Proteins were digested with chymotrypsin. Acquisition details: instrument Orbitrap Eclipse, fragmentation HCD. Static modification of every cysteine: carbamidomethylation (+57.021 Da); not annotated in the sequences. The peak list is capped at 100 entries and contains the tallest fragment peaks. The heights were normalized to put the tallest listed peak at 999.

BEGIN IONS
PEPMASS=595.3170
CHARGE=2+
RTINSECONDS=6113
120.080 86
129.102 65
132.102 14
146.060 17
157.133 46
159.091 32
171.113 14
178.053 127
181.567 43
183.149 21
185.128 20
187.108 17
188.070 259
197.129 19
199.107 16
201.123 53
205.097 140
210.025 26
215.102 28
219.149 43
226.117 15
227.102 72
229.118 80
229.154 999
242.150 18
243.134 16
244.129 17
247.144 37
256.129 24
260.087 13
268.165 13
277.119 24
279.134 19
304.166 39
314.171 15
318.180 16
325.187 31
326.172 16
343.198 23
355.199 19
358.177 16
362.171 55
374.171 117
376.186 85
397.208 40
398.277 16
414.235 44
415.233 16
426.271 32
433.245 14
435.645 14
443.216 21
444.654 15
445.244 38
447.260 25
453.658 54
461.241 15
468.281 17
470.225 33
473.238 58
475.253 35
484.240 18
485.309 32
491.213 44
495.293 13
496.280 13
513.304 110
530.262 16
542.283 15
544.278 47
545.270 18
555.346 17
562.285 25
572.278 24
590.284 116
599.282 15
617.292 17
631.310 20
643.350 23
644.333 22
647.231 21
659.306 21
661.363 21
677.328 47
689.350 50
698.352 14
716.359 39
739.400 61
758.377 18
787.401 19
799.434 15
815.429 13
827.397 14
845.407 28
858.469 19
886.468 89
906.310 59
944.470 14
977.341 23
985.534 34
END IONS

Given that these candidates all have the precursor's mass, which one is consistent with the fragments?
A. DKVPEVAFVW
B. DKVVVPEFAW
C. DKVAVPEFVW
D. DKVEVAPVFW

Candidate C: DKVAVPEFVW. b and y ion matches: 7 for A, 4 for B, 10 for C and 5 for D.

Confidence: near certain
Assigned peaks:
m/z 120.080: immonium F
m/z 159.091: immonium W
m/z 205.097: y1
m/z 226.117: b2-18
m/z 227.102: b2-17
m/z 244.129: b2
m/z 268.165: internal AVP
m/z 304.166: y2
m/z 325.187: b3-18
m/z 326.172: b3-17
m/z 343.198: b3
m/z 358.177: internal EFV-18
m/z 374.171: internal PEF
m/z 376.186: internal EFV
m/z 397.208: b4-17
m/z 398.277: internal KVAV
m/z 414.235: b4
m/z 473.238: internal VPEF
m/z 485.309: a5
m/z 495.293: b5-18
m/z 496.280: b5-17
m/z 513.304: b5
m/z 677.328: y5
m/z 739.400: b7
m/z 858.469: a8
m/z 886.468: b8
m/z 985.534: b9